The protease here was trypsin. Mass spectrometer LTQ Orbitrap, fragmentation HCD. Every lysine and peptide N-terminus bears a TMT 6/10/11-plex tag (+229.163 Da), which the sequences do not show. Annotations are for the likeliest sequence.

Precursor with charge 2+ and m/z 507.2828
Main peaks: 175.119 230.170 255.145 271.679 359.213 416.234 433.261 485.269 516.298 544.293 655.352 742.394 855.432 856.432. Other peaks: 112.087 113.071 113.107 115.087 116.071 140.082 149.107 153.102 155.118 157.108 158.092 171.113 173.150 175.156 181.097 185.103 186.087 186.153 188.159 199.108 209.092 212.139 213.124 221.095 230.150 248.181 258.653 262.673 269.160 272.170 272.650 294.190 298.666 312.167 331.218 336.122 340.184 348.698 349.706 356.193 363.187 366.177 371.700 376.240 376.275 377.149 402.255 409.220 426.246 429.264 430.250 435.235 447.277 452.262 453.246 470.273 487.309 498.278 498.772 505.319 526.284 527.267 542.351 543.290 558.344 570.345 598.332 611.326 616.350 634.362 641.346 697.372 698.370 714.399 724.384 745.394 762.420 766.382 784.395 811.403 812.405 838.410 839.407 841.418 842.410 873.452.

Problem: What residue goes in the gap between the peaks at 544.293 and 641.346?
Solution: The gap amounts to 97.053; the matching residue is proline (P) at residue mass 97.053.

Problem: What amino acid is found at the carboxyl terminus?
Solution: R = arginine.

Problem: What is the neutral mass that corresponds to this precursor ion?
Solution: It comes to 1012.551 Da, via (m/z − 1.00728) × 2.

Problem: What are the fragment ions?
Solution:
| m/z | ion |
|---|---|
| 112.087 | Imm-R-NH3 |
| 157.108 | y1-H2O |
| 158.092 | y1-NH3 |
| 171.113 | PT-CO internal |
| 175.119 | y1 |
| 181.097 | PT-H2O internal |
| 186.087 | GQ internal |
| 199.108 | PT internal |
| 230.170 | intact tag |
| 255.145 | y2-NH3 |
| 272.170 | y2 |
| 331.218 | a1 |
| 356.193 | y3-NH3 |
| 359.213 | b1 |
| 416.234 | b2 |
| 452.262 | y4-H2O |
| 453.246 | y4-NH3 |
| 470.273 | y4 |
| 498.278 | p-H2O++ |
| 498.772 | p-NH3++ |
| 516.298 | a3 |
| 526.284 | b3-H2O |
| 527.267 | b3-NH3 |
| 544.293 | b3 |
| 598.332 | y5 |
| 641.346 | b4 |
| 655.352 | y6 |
| 714.399 | a5 |
| 724.384 | b5-H2O |
| 742.394 | b5 |

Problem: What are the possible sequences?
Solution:
1. EGQPTPR, 99%

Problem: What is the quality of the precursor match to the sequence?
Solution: The expected m/z is 507.2825, making the error +0.6 ppm.

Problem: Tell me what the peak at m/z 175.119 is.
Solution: m/z 175.119 is due to y1, that is, the last residue (R), charge 1+.

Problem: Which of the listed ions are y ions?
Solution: y1, y2, y4, y5 and y6.